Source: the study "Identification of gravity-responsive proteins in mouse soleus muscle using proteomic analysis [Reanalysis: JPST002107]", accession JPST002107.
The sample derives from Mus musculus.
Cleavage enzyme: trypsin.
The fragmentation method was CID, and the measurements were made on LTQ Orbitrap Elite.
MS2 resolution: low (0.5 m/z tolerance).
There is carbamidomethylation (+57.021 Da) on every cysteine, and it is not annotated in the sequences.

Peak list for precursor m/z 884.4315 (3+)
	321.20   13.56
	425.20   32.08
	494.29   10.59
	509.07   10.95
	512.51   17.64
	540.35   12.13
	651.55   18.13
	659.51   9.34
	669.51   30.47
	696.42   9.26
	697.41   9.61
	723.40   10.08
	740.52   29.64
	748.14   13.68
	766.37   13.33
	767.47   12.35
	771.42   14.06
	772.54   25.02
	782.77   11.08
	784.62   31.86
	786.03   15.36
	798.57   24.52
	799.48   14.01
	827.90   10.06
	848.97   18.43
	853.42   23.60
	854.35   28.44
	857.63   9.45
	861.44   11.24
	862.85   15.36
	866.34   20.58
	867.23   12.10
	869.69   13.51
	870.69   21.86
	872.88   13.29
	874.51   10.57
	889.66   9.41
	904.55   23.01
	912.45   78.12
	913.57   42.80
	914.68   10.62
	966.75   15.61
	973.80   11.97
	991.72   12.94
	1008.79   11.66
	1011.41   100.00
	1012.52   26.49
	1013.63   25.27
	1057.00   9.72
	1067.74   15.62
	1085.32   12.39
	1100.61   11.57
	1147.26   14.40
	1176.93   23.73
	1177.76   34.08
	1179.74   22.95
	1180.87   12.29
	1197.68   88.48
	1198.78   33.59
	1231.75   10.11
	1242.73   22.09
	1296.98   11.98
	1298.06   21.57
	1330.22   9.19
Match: unassigned
Measured neutral mass: 2650.273 Da